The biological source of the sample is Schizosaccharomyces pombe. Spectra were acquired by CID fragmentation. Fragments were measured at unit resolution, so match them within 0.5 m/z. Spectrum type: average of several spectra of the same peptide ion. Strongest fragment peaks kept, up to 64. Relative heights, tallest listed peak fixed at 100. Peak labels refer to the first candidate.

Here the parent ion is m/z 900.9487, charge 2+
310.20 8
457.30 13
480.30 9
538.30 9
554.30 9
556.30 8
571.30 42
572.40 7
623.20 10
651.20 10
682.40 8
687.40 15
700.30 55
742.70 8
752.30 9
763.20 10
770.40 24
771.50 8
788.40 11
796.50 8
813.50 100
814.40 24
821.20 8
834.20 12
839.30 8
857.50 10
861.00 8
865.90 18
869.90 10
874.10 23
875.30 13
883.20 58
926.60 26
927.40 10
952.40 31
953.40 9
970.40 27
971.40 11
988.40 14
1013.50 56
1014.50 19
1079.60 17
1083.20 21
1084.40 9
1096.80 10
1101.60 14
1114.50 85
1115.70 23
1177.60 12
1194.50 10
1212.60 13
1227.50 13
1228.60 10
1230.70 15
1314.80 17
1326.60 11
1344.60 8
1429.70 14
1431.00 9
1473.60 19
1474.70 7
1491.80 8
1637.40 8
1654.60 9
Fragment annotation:
310.20,y2+
457.30,y3+
554.30,y4-NH3+
556.30,b5-H2O+
571.30,y4+
572.40,y4+ iso1
682.40,y5-H2O+
687.40,b6+
700.30,y5+
770.40,b7-H2O+
771.50,b7-H2O+ iso1
788.40,b7+
796.50,y6-NH3+
813.50,y6+
814.40,y6+ iso1
857.50,b8-H2O+
926.60,y7+
927.40,y7+ iso1
970.40,b9-H2O+
971.40,b9-H2O+ iso1
988.40,b9+
1013.50,y8+
1014.50,y8+ iso1
1101.60,b10+
1114.50,y9+
1115.70,y9+ iso1
1212.60,b11-H2O+
1227.50,y10+
1228.60,y10+ iso1
1230.70,b11+
1314.80,y11+
1326.60,b12-H2O+
1344.60,b12+
1429.70,y12+
1473.60,b13-H2O+
1491.80,b13+
1654.60,b14+
Suggested sequence: EEIDSLTSILENFYK
How sure: 0.99
Other candidates: none
PTMs: none; Formula: C81H125N17O29; Matched intensity: 68%; Bonds covered: 12 of 14; Protein match: Uncharacterized cyclin-L1-like protein C1296.05c (SPAC1296.05c, O94612); Protein's organism: Schizosaccharomyces pombe